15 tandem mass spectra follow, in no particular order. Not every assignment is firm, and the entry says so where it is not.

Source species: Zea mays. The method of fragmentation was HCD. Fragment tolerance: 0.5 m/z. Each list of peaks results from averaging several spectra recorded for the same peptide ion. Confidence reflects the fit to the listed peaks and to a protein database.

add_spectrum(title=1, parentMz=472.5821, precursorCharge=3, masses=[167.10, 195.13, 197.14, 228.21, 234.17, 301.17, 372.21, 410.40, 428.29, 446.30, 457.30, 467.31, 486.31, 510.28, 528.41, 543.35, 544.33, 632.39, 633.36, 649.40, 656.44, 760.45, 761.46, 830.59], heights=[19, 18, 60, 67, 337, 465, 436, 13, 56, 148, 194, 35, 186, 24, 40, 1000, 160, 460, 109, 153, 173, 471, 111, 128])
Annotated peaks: 234.17 is y(2) +SK; 446.30 is y(4) +DP; 543.35 is y(5) +P; 656.44 is y(6) +I; 301.17 is b(2) +HY; 372.21 is b(3) +A; 632.39 is b(5) +IF; 760.45 is b(6) +Q; 467.31 is b(4)-H2O; 457.30 is a(4) or y(8)-H2O 2+; 544.33 is y(5) isotope; 633.36 is b(5) isotope; 761.46 is b(6) isotope
Proposed peptide: HYAIFQIPDPSK, high, 99%

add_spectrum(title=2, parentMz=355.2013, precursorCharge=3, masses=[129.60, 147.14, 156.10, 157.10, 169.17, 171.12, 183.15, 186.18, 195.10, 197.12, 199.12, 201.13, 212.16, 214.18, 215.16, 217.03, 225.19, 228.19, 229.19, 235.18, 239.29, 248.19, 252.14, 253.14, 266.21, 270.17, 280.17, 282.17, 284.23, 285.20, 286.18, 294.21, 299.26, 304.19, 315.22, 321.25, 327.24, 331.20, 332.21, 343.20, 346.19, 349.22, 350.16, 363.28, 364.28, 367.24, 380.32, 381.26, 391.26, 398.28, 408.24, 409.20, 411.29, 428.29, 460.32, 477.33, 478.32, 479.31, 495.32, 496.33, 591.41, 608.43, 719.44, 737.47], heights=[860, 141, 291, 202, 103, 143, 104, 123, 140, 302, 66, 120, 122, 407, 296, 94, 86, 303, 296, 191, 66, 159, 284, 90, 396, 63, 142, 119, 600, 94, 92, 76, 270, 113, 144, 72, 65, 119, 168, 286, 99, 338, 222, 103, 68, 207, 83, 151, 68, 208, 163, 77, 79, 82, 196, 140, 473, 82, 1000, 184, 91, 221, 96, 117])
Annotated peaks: 147.14 is y(1) +K; 284.23 is y(2) +H; 398.28 is y(3) +N; 495.32 is y(4) +P; 248.19 is y(4) 2+; 608.43 is y(5) +I; 737.47 is y(6) +E; 171.12 is b(2) +IG; 228.19 is b(3) +G; 327.24 is b(4) +V; 266.21 is y(2)-H2O; 381.26 is y(3)-NH3; 477.33 is y(4)-H2O; 478.32 is y(4)-NH3; 349.22 is p-H2O 3+; 479.31 is y(4)-NH3 isotope; 496.33 is y(4) isotope
Proposed peptide: IGGVEIPNHK, high, 99%

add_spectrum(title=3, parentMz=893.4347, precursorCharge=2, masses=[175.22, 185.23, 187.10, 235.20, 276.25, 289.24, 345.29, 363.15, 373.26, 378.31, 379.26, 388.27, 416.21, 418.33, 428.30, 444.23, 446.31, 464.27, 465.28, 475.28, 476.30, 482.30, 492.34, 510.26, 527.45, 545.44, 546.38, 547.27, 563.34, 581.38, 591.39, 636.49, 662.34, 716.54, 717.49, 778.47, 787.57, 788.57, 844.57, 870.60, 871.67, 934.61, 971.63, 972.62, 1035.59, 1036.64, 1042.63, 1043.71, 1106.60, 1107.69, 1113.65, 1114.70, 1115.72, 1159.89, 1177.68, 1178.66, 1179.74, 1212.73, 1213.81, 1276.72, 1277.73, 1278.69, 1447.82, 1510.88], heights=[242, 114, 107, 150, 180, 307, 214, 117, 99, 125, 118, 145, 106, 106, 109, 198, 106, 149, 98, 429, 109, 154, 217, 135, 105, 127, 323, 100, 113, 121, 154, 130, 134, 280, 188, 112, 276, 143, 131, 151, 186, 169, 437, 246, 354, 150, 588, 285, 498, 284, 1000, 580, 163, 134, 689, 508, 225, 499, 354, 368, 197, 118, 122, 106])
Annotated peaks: 175.22 is y(1) +R; 289.24 is y(3) +GG; 388.27 is y(4) +V; 475.28 is y(5) +S; 546.38 is y(6) +A; 716.54 is y(8) +GL; 787.57 is y(9) +A; 934.61 is y(10) +M[Oxidation]; 1035.59 is y(11) +T; 1106.60 is y(12) +A; 1177.68 is y(13) +A; 1276.72 is y(14) +V; 1510.88 is y(16) +SF; 276.25 is b(3) +GAM[Oxidation]; 363.15 is b(4) +S; 510.26 is b(5) +F; 345.29 is b(4)-H2O; 492.34 is b(5)-H2O; 591.39 is b(6)-H2O; 662.34 is b(7)-H2O; 482.30 is a(5); 581.38 is a(6); 476.30 is y(5) isotope; 547.27 is y(6) isotope; 788.57 is y(9) isotope; 1036.64 is y(11) isotope; 1107.69 is y(12) isotope; 1178.66 is y(13) isotope; 1277.73 is y(14) isotope
Proposed peptide: GAM[Oxidation]SFVAATM[Oxidation]AGLASVGGR, high, 99%

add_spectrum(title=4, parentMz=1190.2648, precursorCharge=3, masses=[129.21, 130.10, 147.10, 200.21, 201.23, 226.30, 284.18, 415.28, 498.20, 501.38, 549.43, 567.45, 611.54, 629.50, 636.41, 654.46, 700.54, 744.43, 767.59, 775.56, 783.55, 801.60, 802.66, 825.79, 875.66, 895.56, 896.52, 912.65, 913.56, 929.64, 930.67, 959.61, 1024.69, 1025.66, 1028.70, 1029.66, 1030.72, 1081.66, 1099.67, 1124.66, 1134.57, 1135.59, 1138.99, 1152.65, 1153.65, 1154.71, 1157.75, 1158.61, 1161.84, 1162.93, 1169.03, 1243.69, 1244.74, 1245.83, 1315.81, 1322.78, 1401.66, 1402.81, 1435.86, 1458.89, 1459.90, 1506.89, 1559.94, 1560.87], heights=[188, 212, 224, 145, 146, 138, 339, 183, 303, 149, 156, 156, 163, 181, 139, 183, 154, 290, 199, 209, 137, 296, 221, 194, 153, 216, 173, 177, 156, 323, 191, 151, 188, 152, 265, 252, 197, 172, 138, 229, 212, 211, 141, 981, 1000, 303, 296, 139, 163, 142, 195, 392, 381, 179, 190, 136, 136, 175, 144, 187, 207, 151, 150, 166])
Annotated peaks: 147.10 is y(1) +K; 501.38 is y(4) +QLI; 629.50 is y(5) +Q; 700.54 is y(6) +A; 801.60 is y(7) +T; 929.64 is y(8) +Q; 1028.70 is y(9) +V; 1157.75 is y(10) +Q[Deamidated]; 1315.81 is y(12) +AS; 1402.81 is y(13) +S; 1459.90 is y(14) +G; 1560.87 is y(15) +T; 1401.66 is y(27) 2+; 567.45 is b(6); 284.18 is b(6) 2+; 654.46 is b(7) +S; 767.59 is b(8) +I; 895.56 is b(9) +Q; 1024.69 is b(10) +E; 1081.66 is b(11) +G; 1152.65 is b(12) +A; 129.21 is y(1)-H2O; 611.54 is y(5)-H2O; 783.55 is y(7)-H2O; 912.65 is y(8)-NH3; 549.43 is b(6)-H2O; 636.41 is b(7)-H2O; 1134.57 is b(12)-H2O; 1124.66 is a(12); 930.67 is y(8) isotope; 1025.66 is b(10) isotope; 1158.61 is y(10) isotope
Proposed peptide: HSGATISIQEGAPGEMTVEITGSASQ[Deamidated]VQTAQQLIK, low, 50%; HSGATISIQEGAPGEMTVEITGSASQVQ[Deamidated]TAQQLIK, low, 45%

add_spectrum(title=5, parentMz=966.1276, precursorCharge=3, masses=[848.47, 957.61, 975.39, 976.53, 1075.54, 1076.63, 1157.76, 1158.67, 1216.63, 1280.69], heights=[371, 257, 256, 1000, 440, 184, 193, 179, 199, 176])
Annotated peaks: 848.47 is y(7); 976.53 is y(9) +GA; 1075.54 is y(10) +V; 1076.63 is y(10) isotope
Proposed peptide: FHQGQSGEQGSGGGGVFGM[Oxidation]VGALAQEFLK, low, 60%

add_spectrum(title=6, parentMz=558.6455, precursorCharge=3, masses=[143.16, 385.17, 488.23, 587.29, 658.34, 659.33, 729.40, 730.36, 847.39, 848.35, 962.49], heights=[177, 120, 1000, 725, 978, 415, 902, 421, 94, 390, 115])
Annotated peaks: 488.23 is y(4); 587.29 is y(5) +V; 729.40 is y(7) +AA; 658.34 is y(6) or b(6); 730.36 is y(7) isotope
Proposed peptide: GKDFLPTSVAAVLAER, fairly high, 90%

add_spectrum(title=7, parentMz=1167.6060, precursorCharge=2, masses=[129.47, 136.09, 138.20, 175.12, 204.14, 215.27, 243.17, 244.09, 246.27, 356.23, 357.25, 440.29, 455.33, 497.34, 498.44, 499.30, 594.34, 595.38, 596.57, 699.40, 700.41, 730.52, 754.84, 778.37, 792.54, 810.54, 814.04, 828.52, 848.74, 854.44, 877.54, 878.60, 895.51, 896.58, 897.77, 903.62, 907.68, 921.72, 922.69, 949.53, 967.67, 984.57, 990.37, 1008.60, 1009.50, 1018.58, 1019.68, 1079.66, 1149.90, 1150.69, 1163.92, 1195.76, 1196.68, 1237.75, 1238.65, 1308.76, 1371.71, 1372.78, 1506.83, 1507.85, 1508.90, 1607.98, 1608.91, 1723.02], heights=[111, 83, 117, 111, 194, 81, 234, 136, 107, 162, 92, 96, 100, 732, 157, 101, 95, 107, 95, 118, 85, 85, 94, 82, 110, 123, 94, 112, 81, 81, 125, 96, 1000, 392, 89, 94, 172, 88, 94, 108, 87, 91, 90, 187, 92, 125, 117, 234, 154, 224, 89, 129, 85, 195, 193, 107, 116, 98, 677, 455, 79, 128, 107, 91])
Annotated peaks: 175.12 is y(1) +R; 246.27 is y(2) +A; 440.29 is y(4) +GH; 497.34 is y(5) +G; 699.40 is y(7) +SN[Deamidated]; 895.51 is y(9) +PV; 1150.69 is y(12) +AAL; 1308.76 is y(14) +AS; 1506.83 is y(16) +PT; 1607.98 is y(17) +T; 990.37 is y(21) 2+; 243.17 is b(2) +IE; 356.23 is b(3) +I; 455.33 is b(4) +V; 828.52 is b(8); 1723.02 is b(18); 594.34 is y(6)-H2O; 877.54 is y(9)-H2O; 810.54 is b(8)-H2O; 907.68 is b(9)-H2O; 215.27 is a(2); 595.38 is b(6)-H2O or y(6)-NH3; 1008.60 is y(10) or b(10)-H2O; 1079.66 is y(11) or b(11)-H2O; 1237.75 is y(13) or b(13)-H2O; 498.44 is y(5) isotope; 896.58 is y(9) isotope; 1507.85 is y(16) isotope; 1608.91 is y(17) isotope
Proposed peptide: IEIVGTNTPTASAALPVSN[Deamidated]GGHAR, high, 99%

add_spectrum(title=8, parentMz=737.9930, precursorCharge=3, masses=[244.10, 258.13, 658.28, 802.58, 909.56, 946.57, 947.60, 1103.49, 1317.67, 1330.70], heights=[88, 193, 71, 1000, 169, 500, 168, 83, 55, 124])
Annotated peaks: 946.57 is y(9); 1330.70 is y(12) +SC[Carbamidomethyl]H; 258.13 is y(2)-H2O; 909.56 is y(17)-H2O 2+; 802.58 is y(7) or y(15) 2+; 947.60 is y(9) isotope
Proposed peptide: GATFTMASDSC[Carbamidomethyl]HSGGLIDQEK, low, 60%

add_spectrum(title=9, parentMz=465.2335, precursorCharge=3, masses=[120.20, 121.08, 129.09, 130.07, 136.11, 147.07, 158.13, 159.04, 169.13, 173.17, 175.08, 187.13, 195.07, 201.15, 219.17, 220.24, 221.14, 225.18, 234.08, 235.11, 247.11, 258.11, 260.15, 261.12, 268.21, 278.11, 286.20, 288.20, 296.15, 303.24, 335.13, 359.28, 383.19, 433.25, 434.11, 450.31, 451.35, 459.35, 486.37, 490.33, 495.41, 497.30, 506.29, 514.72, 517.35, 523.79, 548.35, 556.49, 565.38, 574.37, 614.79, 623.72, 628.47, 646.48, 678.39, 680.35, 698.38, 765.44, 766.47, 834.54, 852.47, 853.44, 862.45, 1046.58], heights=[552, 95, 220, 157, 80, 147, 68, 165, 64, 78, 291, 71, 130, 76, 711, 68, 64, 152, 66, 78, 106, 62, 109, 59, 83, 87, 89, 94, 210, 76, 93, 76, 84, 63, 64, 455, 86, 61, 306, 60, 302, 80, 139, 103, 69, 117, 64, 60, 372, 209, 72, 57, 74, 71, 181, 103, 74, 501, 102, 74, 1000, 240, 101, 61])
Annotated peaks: 175.08 is y(1) +R; 303.24 is y(2) +Q; 450.31 is y(3) +F; 565.38 is y(4) +D; 678.39 is y(5) +L; 765.44 is y(6) +S; 852.47 is y(7) +S; 495.41 is y(8) 2+ +H; 1046.58 is y(9) +G; 523.79 is y(9) 2+; 574.37 is y(10) 2+ +T; 247.11 is b(2) +FV; 158.13 is y(1)-NH3; 286.20 is y(2)-NH3; 433.25 is y(3)-NH3; 548.35 is y(4)-NH3; 834.54 is y(7)-H2O; 486.37 is y(8)-H2O 2+; 698.38 is b(7)-H2O; 219.17 is a(2); 383.19 is y(6) 2+ or y(10) 3+; 120.20 is immonium F; 451.35 is y(3) isotope; 766.47 is y(6) isotope; 853.44 is y(7) isotope
Proposed peptide: FVTGHSSLDFQR, high, 99%

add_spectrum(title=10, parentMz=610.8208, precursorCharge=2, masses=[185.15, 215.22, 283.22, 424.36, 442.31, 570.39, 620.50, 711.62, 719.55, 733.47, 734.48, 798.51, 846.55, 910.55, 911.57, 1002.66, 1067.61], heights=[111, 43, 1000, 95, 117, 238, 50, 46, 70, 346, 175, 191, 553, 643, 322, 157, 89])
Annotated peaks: 570.39 is y(4); 910.55 is y(7) +INI; 424.36 is b(5); 283.22 is a(4); 911.57 is y(7) isotope
Proposed peptide: GPGVINIEM[Oxidation]FK, fairly high, 90%

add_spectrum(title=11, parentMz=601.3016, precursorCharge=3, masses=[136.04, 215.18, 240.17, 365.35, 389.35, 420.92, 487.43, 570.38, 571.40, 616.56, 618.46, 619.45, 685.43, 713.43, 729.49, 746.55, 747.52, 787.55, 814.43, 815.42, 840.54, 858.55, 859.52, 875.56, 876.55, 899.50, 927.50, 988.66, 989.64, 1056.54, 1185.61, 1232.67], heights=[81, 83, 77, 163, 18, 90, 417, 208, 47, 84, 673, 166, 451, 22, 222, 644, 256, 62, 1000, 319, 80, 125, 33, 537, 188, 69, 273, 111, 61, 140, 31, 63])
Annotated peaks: 487.43 is y(4); 618.46 is y(5) +M; 746.55 is y(6) +Q; 875.56 is y(7) +E; 988.66 is y(8) +L; 1232.67 is y(10) +DE; 570.38 is b(5); 685.43 is b(6) +D; 814.43 is b(7) +E; 927.50 is b(8) +L; 1056.54 is b(9) +E; 729.49 is y(6)-NH3; 858.55 is y(7)-NH3; 899.50 is a(8); 571.40 is b(5) isotope; 619.45 is y(5) isotope; 747.52 is y(6) isotope; 815.42 is b(7) isotope; 859.52 is y(7)-NH3 isotope; 876.55 is y(7) isotope; 989.64 is y(8) isotope
Proposed peptide: HADVFDELEQMALRK, high, 99%

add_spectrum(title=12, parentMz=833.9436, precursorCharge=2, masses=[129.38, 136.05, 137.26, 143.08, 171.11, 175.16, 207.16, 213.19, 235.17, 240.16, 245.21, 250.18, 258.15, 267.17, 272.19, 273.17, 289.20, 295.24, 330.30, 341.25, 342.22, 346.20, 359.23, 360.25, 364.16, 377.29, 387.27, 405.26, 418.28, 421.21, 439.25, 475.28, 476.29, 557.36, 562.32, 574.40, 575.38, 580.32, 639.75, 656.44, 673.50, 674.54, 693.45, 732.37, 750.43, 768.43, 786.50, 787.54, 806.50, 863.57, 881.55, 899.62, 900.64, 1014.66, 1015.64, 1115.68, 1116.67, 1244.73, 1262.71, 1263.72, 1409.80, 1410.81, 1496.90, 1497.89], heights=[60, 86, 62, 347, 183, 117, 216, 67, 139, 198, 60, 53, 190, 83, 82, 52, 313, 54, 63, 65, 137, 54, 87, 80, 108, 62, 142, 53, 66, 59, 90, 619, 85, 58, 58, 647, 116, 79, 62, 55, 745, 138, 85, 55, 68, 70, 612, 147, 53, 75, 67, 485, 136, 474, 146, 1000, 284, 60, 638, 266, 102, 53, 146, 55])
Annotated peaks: 175.16 is y(1) +R; 289.20 is y(2) +N; 418.28 is y(3) +E; 475.28 is y(4) +G; 574.40 is y(5) +V; 673.50 is y(6) +V; 786.50 is y(7) +L; 899.62 is y(8) +L; 1014.66 is y(9) +D; 1115.68 is y(10) +T; 1262.71 is y(11) +F; 1409.80 is y(12) +F; 1496.90 is y(13) +S; 171.11 is b(2) +GI; 258.15 is b(3) +S; 405.26 is b(4) +F; 768.43 is b(7) +FTD; 272.19 is y(2)-NH3; 557.36 is y(5)-NH3; 656.44 is y(6)-NH3; 1244.73 is y(11)-H2O; 240.16 is b(3)-H2O; 387.27 is b(4)-H2O; 750.43 is b(7)-H2O; 863.57 is b(8)-H2O; 143.08 is a(2); 377.29 is a(4); 476.29 is y(4) isotope; 575.38 is y(5) isotope; 674.54 is y(6) isotope; 787.54 is y(7) isotope; 900.64 is y(8) isotope; 1015.64 is y(9) isotope; 1116.67 is y(10) isotope; 1263.72 is y(11) isotope; 1410.81 is y(12) isotope; 1497.89 is y(13) isotope
Proposed peptide: GISFFTDLLVVGENR, high, 99%

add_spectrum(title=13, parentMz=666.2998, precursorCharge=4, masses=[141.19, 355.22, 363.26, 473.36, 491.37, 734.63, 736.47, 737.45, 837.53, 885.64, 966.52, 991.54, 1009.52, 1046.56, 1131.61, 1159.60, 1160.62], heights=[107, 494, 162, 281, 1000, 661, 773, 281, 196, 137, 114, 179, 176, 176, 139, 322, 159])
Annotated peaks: 736.47 is y(6); 837.53 is y(7) +T; 1009.52 is y(9) +DG; 355.22 is b(3) +GHC[Carbamidomethyl]; 1046.56 is b(9); 1159.60 is b(10) +L; 734.63 is b(13) 2+ +PPN; 473.36 is y(4)-NH3; 991.54 is y(9)-H2O; 1131.61 is a(10); 737.45 is y(6) isotope; 1160.62 is b(10) isotope
Proposed peptide: GHC[Carbamidomethyl]VSFSDRLPPNADDGTMDPAFR, fairly high, 90%

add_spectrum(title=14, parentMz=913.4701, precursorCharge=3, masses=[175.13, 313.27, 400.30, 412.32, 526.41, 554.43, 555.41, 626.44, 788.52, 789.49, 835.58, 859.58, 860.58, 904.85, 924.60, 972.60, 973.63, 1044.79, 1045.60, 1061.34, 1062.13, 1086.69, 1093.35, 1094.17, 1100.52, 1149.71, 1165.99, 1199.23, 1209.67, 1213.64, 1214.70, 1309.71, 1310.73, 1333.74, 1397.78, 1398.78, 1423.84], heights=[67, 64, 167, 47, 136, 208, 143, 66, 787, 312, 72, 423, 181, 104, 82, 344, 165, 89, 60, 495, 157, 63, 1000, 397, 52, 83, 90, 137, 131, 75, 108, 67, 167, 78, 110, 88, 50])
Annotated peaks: 788.52 is y(7); 859.58 is y(8) +A; 972.60 is y(9) +L; 1214.70 is y(11) +EI; 1044.79 is y(19) 2+; 1093.35 is y(20) 2+ +P; 1149.71 is y(21) 2+ +L; 554.43 is b(5); 835.58 is b(8) +PPS; 526.41 is a(5); 789.49 is y(7) isotope; 973.63 is y(9) isotope
Proposed peptide: FPVPLPPSPSM[Oxidation]KDDEILAPSQELSK, fairly high, 90%

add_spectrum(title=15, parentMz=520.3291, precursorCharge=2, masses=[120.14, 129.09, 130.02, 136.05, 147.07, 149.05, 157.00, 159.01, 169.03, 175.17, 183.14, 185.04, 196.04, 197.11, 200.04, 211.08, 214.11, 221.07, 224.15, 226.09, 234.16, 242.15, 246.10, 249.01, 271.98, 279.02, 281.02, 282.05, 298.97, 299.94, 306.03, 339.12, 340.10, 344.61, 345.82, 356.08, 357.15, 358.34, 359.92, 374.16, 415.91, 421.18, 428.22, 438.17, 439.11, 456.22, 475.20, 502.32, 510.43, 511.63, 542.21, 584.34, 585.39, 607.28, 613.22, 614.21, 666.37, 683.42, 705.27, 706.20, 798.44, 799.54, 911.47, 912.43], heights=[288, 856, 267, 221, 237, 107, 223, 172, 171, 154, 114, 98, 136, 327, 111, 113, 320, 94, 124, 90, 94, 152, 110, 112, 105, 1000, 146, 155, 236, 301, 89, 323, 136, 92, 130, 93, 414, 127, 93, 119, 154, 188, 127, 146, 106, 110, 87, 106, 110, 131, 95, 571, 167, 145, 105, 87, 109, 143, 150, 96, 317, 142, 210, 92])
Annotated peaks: 147.07 is y(1) +K; 246.10 is y(2) +V; 374.16 is y(3) +Q; 584.34 is y(5) +PI; 683.42 is y(6) +V; 798.44 is y(7) +D; 911.47 is y(8) +I; 242.15 is b(2) +KI; 357.15 is b(3) +D; 456.22 is b(4) +V; 666.37 is b(6) +PI; 129.09 is y(1)-H2O; 224.15 is b(2)-H2O; 339.12 is b(3)-H2O; 214.11 is a(2); 358.34 is b(3) isotope; 585.39 is y(5) isotope; 799.54 is y(7) isotope; 912.43 is y(8) isotope
Proposed peptide: KIDVPIQVK, high, 99%